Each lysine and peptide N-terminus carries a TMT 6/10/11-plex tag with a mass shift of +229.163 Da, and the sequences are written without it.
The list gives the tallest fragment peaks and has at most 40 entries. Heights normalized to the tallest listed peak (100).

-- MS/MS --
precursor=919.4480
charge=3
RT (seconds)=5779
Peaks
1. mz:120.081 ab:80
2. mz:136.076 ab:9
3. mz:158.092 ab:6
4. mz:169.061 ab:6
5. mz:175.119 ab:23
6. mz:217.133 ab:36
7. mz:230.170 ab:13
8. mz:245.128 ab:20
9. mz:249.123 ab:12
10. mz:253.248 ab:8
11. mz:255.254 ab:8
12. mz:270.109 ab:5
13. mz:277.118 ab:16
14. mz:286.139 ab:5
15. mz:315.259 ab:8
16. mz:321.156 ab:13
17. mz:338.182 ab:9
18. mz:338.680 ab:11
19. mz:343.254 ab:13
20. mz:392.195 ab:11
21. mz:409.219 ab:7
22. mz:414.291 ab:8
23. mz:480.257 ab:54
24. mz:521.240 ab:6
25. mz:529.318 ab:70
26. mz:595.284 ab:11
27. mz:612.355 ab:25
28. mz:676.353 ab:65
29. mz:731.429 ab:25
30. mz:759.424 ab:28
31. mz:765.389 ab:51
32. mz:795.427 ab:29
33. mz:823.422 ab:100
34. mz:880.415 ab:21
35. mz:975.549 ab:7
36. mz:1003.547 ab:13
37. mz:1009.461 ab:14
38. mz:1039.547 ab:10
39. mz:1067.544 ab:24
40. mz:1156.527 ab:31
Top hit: IADM(ox)FPFFEGTVFEN(deam)GIDAAYR
Estimated confidence: firm
PTMs: oxidation on M4 and deamidation on N15
Calculated monoisotopic mass: 2755.3043 Da
Precursor mass error: +6.5 ppm
Share of listed intensity explained: 92%
Bond coverage: 15 of 21
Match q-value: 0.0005
Peak labels: [(120.081, "F immonium"), (136.076, "Y immonium"), (158.092, "y1-NH3"), (175.119, "y1"), (217.133, "int FP-CO"), (230.170, "tag ion"), (245.128, "int FP"), (249.123, "int FE-CO"), (277.118, "int FE"), (286.139, "int N(deam)GI"), (315.259, "a1"), (321.156, "y2-NH3"), (338.182, "y2"), (343.254, "b1"), (392.195, "y3-NH3"), (409.219, "y3"), (414.291, "b2"), (480.257, "y4"), (521.240, "int PFFE"), (529.318, "b3"), (595.284, "y5"), (612.355, "b4-CH4SO"), (676.353, "b4"), (759.424, "b5-CH4SO"), (765.389, "y7"), (795.427, "a5"), (823.422, "b5"), (880.415, "y8"), (1003.547, "b7-CH4SO"), (1009.461, "y9"), (1039.547, "a7"), (1067.544, "b7"), (1156.527, "y10")]

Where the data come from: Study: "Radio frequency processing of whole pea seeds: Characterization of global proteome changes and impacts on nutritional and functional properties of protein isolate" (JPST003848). The sample comes from Lathyrus oleraceus subsp. oleraceus. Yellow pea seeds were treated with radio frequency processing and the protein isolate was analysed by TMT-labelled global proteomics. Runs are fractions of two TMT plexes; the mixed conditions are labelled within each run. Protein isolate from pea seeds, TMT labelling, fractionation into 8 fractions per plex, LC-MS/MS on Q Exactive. Conditions of this sample: material: seed protein isolate. Digestion protease: trypsin. The instrument was Q Exactive.